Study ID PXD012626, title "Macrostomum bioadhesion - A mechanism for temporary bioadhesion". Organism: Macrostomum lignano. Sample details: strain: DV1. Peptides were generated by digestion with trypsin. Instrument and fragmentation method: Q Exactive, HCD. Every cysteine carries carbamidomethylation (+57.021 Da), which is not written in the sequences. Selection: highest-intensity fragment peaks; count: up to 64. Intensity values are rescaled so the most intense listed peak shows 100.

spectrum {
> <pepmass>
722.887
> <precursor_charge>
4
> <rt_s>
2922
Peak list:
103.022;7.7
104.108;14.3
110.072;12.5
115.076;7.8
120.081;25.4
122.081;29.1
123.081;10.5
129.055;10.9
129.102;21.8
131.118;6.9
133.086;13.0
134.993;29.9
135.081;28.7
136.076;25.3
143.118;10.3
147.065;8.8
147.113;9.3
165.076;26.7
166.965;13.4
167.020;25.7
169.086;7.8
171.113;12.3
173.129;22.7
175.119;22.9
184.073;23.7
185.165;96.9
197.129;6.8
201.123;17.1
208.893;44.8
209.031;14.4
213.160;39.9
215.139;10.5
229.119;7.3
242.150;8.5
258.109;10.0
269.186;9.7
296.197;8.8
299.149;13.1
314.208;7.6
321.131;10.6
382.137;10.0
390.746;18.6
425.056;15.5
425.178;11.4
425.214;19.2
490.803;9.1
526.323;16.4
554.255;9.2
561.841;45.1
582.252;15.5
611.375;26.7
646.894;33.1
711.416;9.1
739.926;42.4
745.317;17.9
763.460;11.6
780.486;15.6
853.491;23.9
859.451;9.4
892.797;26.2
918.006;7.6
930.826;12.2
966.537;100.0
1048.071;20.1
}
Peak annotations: 175.119 y1 | 780.486 y7 | 390.746 y7 2+ | 490.803 y9 2+ | 526.323 y10 2+ | 561.841 y11 2+ | 611.375 y12 2+ | 646.894 y13 2+ | 711.416 y14 2+ | 739.926 y15 2+ | 853.491 y18 2+ | 918.006 y19 2+ | 966.537 y20 2+ | 1048.071 y21 2+ | 892.797 y26 3+ | 213.160 b2 | 314.208 b3 | 763.460 y7-NH3 | 296.197 b3-H2O | 185.165 a2 | 143.118 GL-CO internal | 171.113 GL internal | 173.129 TV-CO internal | 197.129 VP internal | 201.123 TV internal | 215.139 LT internal | 229.119 VE internal | 242.150 AVA internal | 258.109 GEA internal | 382.137 EDH internal | 110.072 Imm-H | 136.076 Imm-Y
Candidate: VLTVEDHYPEGGLGEAVAASLPGVPVRR
Conf.: 0.99
Alternative assignments: n/a
Calculated mass: 2887.5192 Da
Share of listed intensity explained: 58%
Cleavages seen: 15 of 27
Order taken from the database: V1-L2, V4-H7, G11-L13, S20-L21, P22-R27